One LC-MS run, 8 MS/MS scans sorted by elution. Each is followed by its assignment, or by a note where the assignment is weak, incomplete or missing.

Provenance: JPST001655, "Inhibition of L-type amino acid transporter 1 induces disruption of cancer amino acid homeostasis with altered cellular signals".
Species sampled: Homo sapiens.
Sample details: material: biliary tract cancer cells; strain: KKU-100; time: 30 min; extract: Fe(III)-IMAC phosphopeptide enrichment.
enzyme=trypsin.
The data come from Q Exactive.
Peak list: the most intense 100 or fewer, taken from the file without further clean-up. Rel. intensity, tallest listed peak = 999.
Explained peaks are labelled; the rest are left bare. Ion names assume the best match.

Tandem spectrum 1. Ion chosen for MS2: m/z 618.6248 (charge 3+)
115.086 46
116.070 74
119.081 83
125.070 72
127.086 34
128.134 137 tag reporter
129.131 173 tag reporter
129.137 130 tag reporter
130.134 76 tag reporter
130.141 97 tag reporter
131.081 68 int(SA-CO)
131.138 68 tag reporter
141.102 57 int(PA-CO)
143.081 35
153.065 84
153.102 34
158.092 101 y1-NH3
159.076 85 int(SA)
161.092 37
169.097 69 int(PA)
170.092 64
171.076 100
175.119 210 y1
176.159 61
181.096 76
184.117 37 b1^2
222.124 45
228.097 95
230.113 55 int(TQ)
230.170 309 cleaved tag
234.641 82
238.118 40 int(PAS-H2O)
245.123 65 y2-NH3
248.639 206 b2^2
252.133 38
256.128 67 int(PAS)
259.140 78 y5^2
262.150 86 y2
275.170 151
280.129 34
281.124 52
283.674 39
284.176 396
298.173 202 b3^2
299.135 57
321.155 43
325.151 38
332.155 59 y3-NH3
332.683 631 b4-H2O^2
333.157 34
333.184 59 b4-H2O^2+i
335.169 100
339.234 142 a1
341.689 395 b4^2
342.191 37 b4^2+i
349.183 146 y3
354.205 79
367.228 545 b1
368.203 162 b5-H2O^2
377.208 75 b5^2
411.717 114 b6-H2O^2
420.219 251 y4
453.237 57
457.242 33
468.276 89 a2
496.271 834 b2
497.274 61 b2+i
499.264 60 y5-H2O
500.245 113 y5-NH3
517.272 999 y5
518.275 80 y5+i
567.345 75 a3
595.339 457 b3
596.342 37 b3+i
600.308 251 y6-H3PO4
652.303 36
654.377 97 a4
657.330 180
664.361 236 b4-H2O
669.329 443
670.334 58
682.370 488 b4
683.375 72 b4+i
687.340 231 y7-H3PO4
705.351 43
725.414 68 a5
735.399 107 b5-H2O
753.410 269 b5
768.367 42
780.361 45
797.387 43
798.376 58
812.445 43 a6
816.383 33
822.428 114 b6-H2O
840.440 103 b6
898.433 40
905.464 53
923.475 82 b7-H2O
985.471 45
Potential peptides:
- [+229.1629]-HEVSASTQST[+79.9663]PASSR [65%]
- [+229.1629]-HEVSAST[+79.9663]QSTPASSR [20%]
- [+229.1629]-HEVSAS[+79.9663]TQSTPASSR [10%]

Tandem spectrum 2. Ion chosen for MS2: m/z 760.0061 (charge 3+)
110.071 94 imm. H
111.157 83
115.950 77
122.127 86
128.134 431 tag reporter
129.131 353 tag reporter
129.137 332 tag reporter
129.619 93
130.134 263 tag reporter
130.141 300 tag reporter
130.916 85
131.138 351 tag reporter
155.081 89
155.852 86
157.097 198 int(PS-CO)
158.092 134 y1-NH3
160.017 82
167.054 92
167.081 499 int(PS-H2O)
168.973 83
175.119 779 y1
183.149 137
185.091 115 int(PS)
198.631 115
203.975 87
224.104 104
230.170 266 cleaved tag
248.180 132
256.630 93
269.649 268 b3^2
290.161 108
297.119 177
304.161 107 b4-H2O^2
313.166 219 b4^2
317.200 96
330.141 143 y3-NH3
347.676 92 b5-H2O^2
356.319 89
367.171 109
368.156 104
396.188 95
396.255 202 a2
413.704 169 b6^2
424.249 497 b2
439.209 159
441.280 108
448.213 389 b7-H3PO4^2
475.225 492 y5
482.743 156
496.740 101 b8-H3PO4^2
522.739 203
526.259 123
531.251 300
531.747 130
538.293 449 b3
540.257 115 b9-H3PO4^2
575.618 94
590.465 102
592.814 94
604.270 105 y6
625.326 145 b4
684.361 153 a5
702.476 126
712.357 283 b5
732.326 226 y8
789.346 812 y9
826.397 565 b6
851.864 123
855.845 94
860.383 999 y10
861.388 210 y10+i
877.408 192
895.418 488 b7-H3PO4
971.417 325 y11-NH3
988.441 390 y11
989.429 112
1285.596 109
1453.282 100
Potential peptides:
- [+229.1629]-GHNSSNS[+79.9663]PSLQAGGAEGAGDR [99%]
Modifications: a TMT 6/10/11-plex tag on the N-terminus and phosphorylation on S7
Intensity explained: 72%

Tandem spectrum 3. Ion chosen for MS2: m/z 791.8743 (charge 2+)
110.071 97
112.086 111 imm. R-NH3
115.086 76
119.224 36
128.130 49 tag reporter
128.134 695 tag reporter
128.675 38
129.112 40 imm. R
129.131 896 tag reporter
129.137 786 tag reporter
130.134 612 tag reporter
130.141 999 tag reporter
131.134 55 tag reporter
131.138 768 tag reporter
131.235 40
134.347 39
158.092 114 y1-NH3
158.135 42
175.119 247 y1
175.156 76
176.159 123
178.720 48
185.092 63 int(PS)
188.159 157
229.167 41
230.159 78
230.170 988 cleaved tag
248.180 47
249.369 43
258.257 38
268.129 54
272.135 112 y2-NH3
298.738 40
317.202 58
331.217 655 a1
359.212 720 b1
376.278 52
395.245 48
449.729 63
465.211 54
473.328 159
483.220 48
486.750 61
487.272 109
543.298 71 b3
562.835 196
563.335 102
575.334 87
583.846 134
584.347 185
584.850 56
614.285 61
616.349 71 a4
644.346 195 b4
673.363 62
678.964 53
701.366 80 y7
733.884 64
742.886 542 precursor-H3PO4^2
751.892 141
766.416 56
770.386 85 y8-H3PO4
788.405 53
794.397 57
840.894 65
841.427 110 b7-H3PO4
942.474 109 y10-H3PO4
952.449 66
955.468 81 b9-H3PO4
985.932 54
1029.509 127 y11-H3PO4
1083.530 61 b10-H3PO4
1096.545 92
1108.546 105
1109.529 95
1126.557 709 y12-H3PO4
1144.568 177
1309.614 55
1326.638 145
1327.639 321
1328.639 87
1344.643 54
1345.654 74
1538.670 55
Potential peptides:
- [+229.1629]-EPSTAS[+79.9663]GGGQLNR [60%]
- [+229.1629]-EPST[+79.9663]ASGGGQLNR [40%]

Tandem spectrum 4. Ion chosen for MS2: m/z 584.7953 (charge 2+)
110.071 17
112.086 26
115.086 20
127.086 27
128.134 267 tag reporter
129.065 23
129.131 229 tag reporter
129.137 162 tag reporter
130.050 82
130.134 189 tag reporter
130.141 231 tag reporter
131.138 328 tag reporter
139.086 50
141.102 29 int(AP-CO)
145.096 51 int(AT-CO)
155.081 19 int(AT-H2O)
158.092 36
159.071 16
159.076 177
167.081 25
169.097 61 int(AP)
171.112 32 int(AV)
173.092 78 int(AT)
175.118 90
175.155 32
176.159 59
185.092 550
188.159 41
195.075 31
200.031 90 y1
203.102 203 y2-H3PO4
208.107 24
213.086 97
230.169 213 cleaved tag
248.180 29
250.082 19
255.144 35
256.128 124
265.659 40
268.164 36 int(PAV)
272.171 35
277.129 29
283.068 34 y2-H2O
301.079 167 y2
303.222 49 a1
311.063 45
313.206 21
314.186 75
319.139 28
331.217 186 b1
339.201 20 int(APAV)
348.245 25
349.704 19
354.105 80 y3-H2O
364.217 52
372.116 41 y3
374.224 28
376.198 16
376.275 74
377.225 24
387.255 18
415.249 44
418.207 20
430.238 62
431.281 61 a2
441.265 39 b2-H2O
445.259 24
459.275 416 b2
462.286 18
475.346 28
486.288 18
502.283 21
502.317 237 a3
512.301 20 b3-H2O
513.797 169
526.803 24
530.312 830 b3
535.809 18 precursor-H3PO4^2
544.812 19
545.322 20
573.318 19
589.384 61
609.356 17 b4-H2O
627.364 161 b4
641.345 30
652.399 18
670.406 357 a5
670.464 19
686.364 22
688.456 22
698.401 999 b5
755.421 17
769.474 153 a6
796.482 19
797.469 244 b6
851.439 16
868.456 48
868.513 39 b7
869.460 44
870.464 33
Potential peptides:
- [+229.1629]-TQAPAVATT[+79.9663] [75%]
- [+229.1629]-TQAPAVAT[+79.9663]T [25%]

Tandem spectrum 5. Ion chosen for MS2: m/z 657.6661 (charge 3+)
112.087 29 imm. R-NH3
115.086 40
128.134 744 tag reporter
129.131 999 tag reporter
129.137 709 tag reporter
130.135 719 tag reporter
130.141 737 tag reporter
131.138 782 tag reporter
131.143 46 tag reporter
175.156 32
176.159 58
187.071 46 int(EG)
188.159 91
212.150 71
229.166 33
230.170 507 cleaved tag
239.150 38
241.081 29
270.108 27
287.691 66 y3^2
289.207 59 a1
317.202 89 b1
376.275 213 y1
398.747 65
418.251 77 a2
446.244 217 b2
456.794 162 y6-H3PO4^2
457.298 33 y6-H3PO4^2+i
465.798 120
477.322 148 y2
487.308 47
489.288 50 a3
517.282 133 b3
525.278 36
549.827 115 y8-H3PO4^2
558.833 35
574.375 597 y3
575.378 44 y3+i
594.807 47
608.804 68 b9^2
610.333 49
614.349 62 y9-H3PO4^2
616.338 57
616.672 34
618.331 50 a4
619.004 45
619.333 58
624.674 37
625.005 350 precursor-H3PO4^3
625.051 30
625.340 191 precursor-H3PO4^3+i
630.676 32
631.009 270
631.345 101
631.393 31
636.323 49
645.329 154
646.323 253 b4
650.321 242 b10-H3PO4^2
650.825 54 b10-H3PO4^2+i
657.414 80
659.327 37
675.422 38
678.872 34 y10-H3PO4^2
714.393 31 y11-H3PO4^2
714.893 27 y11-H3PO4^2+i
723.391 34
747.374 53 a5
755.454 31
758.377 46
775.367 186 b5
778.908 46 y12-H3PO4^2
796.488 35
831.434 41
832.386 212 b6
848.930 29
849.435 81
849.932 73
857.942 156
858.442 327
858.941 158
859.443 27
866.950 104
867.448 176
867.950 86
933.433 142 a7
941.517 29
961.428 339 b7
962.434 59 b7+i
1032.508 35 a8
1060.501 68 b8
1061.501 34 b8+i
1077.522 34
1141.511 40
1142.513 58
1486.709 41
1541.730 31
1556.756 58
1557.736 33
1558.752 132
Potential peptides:
- [+229.1629]-SEAEEGEVRT[+79.9663]PTK[+229.1629] [99%]
Modifications: a TMT 6/10/11-plex tag on the N-terminus, phosphorylation on T10 and a TMT 6/10/11-plex tag on K13
Intensity explained: 73%

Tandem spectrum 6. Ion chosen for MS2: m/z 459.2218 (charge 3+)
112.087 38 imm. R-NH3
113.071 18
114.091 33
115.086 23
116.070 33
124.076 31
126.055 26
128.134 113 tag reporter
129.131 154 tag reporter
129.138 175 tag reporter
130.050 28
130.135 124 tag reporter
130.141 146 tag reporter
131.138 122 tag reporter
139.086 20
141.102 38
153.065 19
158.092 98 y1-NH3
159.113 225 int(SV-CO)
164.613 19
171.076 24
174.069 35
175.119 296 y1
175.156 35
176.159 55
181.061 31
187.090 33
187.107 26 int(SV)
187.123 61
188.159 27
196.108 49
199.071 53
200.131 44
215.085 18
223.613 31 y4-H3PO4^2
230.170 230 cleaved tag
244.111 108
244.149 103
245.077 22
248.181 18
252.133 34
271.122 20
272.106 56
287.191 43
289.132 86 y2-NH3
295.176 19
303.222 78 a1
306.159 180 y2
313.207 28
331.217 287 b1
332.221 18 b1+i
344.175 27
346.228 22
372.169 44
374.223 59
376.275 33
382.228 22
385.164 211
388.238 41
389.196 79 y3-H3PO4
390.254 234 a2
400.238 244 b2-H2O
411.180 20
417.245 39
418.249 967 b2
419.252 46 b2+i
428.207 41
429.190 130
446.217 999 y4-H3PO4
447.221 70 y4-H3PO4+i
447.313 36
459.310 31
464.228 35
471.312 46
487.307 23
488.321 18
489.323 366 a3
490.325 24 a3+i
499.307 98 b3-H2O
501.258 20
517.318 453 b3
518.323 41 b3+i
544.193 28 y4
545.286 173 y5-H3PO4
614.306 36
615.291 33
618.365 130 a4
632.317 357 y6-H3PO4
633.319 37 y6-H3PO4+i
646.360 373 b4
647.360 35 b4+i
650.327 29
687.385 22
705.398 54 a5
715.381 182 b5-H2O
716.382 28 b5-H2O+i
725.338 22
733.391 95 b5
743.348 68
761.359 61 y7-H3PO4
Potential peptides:
- [+229.1629]-TSVESVGT[+79.9663]MR [99%]
Modifications: a TMT 6/10/11-plex tag on the N-terminus and phosphorylation on T8
Intensity explained: 77%

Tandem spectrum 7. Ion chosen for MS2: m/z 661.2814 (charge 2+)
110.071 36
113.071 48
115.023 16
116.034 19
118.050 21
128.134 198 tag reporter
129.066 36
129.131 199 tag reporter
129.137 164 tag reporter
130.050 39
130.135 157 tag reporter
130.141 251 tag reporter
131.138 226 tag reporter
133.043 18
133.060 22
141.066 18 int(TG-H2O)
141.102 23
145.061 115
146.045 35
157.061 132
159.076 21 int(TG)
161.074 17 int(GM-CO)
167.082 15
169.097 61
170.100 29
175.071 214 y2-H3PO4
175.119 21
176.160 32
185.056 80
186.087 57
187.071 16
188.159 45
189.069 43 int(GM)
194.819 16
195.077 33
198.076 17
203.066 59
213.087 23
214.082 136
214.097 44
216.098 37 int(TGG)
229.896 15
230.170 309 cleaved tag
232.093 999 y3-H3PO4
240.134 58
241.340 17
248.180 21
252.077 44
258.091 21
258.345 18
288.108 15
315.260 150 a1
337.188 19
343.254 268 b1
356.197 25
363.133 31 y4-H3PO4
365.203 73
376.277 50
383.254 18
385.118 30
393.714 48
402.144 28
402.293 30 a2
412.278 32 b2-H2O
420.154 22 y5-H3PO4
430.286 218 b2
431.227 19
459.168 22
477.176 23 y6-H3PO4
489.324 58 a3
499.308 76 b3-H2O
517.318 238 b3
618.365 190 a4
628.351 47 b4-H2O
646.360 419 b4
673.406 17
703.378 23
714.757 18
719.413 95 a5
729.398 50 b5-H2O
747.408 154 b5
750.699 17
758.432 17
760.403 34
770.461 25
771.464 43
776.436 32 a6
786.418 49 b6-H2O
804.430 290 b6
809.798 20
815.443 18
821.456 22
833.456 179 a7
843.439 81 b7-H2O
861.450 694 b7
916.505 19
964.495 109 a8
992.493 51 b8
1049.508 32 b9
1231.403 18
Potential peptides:
- [+229.1629]-LSSETGGMGS[+79.9663]S [70%]
- [+229.1629]-LSSETGGMGSS[+79.9663] [25%]

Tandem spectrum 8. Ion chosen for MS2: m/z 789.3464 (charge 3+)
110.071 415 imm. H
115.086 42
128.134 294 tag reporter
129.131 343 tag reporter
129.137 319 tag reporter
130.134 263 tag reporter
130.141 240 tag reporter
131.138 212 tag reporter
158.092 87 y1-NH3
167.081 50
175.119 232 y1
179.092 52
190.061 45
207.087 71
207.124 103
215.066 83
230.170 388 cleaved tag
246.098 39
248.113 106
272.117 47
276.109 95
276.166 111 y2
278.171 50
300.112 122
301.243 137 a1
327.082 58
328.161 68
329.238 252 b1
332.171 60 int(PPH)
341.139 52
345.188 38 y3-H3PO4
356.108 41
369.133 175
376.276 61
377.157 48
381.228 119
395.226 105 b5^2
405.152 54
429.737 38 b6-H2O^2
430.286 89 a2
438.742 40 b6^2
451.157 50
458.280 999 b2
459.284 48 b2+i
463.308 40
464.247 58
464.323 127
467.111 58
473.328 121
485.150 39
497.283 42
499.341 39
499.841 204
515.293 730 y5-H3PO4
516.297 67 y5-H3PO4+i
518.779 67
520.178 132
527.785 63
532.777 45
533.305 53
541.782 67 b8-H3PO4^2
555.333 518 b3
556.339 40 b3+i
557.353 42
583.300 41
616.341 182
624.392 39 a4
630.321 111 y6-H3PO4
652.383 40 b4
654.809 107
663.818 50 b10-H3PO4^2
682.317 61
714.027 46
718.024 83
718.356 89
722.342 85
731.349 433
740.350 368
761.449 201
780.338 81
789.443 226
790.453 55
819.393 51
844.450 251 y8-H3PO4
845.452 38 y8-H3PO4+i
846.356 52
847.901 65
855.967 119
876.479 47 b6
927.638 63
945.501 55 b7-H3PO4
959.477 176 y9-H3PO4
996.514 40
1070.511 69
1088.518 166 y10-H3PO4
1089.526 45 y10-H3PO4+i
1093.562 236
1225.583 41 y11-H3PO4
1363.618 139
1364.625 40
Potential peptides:
- [+229.1629]-VEPPHSS[+79.9663]HEDLTDGLS[+79.9663]TR [75%]
- [+229.1629]-VEPPHS[+79.9663]SHEDLTDGLS[+79.9663]TR [10%]
- [+229.1629]-VEPPHSS[+79.9663]HEDLT[+79.9663]DGLSTR [5%]
- [+229.1629]-VEPPHSS[+79.9663]HEDLTDGLST[+79.9663]R [5%]